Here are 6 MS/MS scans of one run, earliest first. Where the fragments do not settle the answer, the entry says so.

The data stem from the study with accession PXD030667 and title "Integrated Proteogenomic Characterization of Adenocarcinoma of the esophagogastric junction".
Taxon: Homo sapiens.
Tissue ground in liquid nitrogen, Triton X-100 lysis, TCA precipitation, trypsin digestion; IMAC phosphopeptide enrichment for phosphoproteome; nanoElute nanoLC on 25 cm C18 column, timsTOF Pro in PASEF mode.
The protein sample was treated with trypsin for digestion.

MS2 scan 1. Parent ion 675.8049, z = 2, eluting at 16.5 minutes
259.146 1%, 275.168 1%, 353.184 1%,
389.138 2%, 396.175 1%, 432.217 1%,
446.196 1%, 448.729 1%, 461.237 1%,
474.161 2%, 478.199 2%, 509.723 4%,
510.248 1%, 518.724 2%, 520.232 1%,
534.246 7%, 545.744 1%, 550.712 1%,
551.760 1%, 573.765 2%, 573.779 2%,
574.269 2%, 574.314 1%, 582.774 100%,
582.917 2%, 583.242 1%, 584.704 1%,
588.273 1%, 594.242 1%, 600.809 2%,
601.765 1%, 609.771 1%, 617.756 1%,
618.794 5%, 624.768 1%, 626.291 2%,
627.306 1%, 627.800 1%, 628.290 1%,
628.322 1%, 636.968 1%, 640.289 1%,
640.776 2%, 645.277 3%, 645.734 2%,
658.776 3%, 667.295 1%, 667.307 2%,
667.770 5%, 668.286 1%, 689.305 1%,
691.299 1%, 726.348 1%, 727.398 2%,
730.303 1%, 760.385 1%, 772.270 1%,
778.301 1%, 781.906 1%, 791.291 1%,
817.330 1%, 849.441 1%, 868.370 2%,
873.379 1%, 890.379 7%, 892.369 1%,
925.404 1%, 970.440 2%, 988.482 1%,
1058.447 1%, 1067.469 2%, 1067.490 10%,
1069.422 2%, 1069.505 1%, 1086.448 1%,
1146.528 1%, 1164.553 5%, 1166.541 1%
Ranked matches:
1) ADPPY(+79.97)THTIQK: near certain, 98%
Bonds covered: 6 of 10
Source protein: Epidermal growth factor receptor kinase substrate 8 (EPS8, Q12929)
Species: Homo sapiens
Precursor neutral mass: 1349.595 Da
Fragment ions:
582.774: y9++
1067.490: y8
534.246: y8++
1164.553: y9
574.269: y9-NH3++
727.398: y6
970.440: y7
573.765: y9-H2O++
640.289: y10++
667.295: p-NH3++
1058.447: b9-H2O
275.168: y2
1146.528: y9-H2O
594.242: b10-NH3++

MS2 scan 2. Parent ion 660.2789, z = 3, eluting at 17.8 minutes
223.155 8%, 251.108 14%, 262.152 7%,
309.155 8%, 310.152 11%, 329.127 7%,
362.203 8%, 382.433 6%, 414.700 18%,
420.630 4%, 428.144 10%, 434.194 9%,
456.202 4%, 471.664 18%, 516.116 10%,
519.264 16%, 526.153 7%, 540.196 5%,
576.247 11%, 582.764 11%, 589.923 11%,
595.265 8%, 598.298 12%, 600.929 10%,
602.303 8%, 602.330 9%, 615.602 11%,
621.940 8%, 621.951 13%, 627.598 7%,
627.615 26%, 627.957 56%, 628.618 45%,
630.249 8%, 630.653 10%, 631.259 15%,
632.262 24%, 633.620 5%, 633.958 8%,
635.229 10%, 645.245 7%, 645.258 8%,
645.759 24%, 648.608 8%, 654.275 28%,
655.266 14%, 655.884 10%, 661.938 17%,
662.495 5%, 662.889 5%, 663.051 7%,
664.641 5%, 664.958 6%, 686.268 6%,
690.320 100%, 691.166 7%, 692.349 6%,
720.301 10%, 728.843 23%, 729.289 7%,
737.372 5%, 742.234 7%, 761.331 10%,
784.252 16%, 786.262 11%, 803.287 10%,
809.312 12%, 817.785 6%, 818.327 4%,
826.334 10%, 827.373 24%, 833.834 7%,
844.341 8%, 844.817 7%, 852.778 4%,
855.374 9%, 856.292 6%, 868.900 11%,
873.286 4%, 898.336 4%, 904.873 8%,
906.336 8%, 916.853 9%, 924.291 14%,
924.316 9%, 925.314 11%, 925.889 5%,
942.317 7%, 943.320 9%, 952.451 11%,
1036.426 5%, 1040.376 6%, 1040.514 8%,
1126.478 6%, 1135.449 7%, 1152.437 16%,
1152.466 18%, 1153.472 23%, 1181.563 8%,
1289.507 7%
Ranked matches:
1) S(+79.97)RSDEEASPLHPAC(+57.02)SQK: toss-up, 45%
2) SRS(+79.97)DEEASPLHPAC(+57.02)SQK: toss-up, 45%
Source protein: Pleckstrin homology domain-containing family M member 2 (PLEKHM2, Q8IWE5)
Species: Homo sapiens
Precursor neutral mass: 1977.815 Da
Fragment ions (best match):
690.320: y6
654.275: p-H2O+++
627.615: p-H3PO4+++
827.373: y7
1153.472: b10 iso1
1152.466: b10
471.664: b8++
784.252: b6
519.264: y9++
809.312: b14++
598.298: y11++
576.247: y5-NH3
720.301: b13-H2O++
428.144: b7++
916.853: b16++
924.316: b8-H2O
362.203: y3
844.341: b8-H3PO4
645.258: b11++
1135.449: b10-NH3
329.127: internal PAC(+57.02)
1289.507: b11
942.317: b8
686.268: b6-H3PO4

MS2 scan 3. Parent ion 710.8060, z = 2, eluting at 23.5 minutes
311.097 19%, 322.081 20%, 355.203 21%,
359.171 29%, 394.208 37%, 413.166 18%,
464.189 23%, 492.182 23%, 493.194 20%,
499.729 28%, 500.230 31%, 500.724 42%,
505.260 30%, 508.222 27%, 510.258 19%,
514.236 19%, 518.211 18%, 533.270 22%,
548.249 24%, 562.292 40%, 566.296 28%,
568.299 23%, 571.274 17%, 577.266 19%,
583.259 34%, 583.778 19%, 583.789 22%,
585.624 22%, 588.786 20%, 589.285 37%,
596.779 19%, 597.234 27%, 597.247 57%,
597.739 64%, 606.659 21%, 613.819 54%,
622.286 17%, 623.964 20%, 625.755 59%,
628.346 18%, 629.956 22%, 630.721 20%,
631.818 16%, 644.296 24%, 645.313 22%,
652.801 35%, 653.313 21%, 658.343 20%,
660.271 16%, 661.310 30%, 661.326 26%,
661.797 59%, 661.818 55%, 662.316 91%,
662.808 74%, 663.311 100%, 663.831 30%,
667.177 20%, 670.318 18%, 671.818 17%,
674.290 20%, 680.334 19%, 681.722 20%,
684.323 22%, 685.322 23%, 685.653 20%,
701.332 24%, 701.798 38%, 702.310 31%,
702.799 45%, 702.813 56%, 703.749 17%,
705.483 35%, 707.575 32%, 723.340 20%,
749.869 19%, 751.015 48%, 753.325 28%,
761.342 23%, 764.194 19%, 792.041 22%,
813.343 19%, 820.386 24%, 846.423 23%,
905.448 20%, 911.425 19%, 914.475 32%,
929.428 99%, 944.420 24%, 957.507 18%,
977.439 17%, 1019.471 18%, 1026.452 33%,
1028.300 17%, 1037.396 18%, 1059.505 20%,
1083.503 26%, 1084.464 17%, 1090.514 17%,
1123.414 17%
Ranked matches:
1) GLGPS(+79.97)PAGDGPSGSGK: very likely, 90%
Bonds covered: 5 of 15
Source protein: Bcl2-associated agonist of cell death (BAD, Q92934)
Species: Homo sapiens
Precursor neutral mass: 1419.597 Da
Fragment ions:
929.428: y11
625.755: y14++
597.247: y13++
661.818: p-H3PO4++
562.292: b7-H3PO4
701.798: p-H2O++
394.208: b5-H3PO4
589.285: y7
500.230: y12-H3PO4++ iso1
499.729: y12-H3PO4++
548.249: y13-H3PO4++
761.342: y9
464.189: a5
492.182: b5
911.425: y11-H2O
571.274: y7-H2O
660.271: b7

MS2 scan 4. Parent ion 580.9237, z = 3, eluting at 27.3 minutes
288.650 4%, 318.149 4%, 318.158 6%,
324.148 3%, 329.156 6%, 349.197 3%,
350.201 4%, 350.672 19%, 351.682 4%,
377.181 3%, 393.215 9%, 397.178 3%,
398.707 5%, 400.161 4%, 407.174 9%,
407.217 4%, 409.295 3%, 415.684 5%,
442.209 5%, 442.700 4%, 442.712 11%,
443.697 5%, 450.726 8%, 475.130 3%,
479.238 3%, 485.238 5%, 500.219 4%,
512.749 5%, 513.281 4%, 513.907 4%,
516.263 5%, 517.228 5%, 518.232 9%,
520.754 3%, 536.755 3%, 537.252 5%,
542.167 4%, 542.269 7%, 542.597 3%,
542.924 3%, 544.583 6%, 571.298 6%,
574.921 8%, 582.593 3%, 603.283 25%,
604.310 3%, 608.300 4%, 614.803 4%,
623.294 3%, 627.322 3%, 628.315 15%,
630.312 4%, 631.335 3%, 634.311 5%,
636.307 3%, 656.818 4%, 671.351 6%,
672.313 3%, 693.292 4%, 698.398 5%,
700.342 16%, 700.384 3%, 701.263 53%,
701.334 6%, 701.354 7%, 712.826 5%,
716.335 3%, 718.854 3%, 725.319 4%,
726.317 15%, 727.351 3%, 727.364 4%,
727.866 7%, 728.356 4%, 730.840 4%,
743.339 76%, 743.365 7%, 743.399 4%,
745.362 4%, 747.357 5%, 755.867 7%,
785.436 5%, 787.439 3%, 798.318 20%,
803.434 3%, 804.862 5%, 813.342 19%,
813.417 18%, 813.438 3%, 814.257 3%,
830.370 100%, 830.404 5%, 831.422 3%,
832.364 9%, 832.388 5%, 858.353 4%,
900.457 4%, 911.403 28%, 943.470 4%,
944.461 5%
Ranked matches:
1) QNQSRESLEQAQS(+79.97)R: very likely, 90%
Bonds covered: 6 of 13
Source protein: Rap guanine nucleotide exchange factor 2 (RAPGEF2, Q9Y4G8)
Species: Homo sapiens
Precursor neutral mass: 1739.749 Da
Fragment ions:
830.370: b7
743.339: b6
911.403: y7
798.318: y6
350.672: y6-H3PO4++
813.342: b7-NH3
813.417: y7-H3PO4
700.342: b12++
726.317: b6-NH3
407.174: b7-NH3++
574.921: p-H2O+++
450.726: y8-H3PO4++
571.298: y5-H3PO4
415.684: b7++
725.319: b6-H2O
900.457: y8-H3PO4
407.217: y7-H3PO4++
943.470: b8
636.307: b11++
536.755: b9++

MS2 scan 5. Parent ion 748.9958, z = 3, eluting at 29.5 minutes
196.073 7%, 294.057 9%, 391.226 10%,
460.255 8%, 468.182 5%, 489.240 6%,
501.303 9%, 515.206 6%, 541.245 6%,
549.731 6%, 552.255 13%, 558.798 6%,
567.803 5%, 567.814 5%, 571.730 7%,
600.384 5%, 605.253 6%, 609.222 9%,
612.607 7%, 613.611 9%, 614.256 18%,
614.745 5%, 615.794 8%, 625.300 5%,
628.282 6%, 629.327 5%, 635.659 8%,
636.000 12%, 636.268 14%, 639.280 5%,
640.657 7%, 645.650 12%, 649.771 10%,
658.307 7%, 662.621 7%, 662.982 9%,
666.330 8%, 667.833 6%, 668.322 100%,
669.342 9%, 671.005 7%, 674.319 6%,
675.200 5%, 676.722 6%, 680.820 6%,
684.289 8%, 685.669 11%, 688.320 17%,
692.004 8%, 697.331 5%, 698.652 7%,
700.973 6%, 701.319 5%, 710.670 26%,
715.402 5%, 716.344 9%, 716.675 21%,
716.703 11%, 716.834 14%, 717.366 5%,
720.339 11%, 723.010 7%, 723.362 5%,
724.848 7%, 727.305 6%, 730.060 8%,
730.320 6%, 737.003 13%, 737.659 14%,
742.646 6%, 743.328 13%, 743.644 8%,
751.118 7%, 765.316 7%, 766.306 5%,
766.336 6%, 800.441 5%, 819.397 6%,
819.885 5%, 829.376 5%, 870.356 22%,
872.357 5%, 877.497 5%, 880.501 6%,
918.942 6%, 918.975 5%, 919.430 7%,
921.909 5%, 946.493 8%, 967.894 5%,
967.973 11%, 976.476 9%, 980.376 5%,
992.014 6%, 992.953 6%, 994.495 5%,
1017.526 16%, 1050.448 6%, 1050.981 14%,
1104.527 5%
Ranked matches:
1) GSS(+79.97)PSIRPIQGSQGSSS(+79.97)PVEK: toss-up, 55%
2) GS(+79.97)SPSIRPIQGSQGSSS(+79.97)PVEK: long shot, 10%
3) GSS(+79.97)PSIRPIQGSQGSS(+79.97)SPVEK: long shot, 5%
4) GSSPS(+79.97)IRPIQGSQGSSS(+79.97)PVEK: long shot, 5%
5) none of these: long shot, 25%
Precursor neutral mass: 2243.966 Da
Fragment ions (best match):
870.356: y8
716.675: p-H3PO4+++ iso1
688.320: b13++
1050.981: y19++
716.834: b14++
552.255: b10++
743.328: p-NH3+++
609.222: b6
716.344: p-H3PO4+++
765.316: b7
571.730: y11++
918.942: y17++
667.833: b14-H3PO4++
639.280: y5
877.497: b9-H3PO4

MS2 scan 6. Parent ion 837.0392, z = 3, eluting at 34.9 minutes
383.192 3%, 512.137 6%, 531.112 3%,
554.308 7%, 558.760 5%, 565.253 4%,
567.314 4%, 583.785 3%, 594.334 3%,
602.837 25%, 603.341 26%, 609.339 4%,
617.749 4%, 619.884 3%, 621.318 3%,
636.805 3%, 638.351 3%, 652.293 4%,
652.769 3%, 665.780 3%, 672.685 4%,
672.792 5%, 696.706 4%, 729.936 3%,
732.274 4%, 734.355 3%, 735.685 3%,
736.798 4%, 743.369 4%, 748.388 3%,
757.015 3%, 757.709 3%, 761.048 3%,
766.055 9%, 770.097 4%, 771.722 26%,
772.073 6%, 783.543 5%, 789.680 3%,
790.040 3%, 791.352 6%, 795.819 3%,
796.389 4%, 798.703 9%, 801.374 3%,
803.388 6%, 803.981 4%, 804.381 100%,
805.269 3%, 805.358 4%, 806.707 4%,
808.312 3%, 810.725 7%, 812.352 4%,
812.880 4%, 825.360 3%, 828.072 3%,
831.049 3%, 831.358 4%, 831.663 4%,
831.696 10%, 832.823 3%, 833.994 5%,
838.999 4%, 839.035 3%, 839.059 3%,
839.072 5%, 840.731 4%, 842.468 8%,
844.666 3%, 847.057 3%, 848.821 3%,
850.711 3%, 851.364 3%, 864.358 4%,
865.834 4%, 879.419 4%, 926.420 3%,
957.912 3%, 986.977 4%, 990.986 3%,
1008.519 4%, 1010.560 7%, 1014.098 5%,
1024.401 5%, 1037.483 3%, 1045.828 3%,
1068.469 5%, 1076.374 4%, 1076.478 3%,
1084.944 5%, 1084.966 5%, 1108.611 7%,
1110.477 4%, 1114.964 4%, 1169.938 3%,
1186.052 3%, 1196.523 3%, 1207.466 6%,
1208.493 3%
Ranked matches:
1) AAS(+79.97)SDQLRDNS(+79.97)PPPAFKPEPPK: toss-up, 45%
2) AASS(+79.97)DQLRDNS(+79.97)PPPAFKPEPPK: toss-up, 40%
Source protein: Tight junction protein 2 (TJP2, Q9UDY2)
Species: Homo sapiens
Precursor neutral mass: 2508.096 Da
Fragment ions (best match):
804.381: p-H3PO4+++
603.341: y11++ iso1
602.837: y11++
831.696: p-NH3+++ iso1
842.468: y7
554.308: y10++
1010.560: y9
1207.466: b11-H3PO4
512.137: b5
1084.966: b19++
1024.401: b9
831.358: p-NH3+++
567.314: y5
743.369: y13++
789.680: y20+++
652.769: b12-H3PO4++
926.420: b9-H3PO4
831.049: p-H2O+++
594.334: y11-NH3++
734.355: y13-H2O++
990.986: y17-NH3++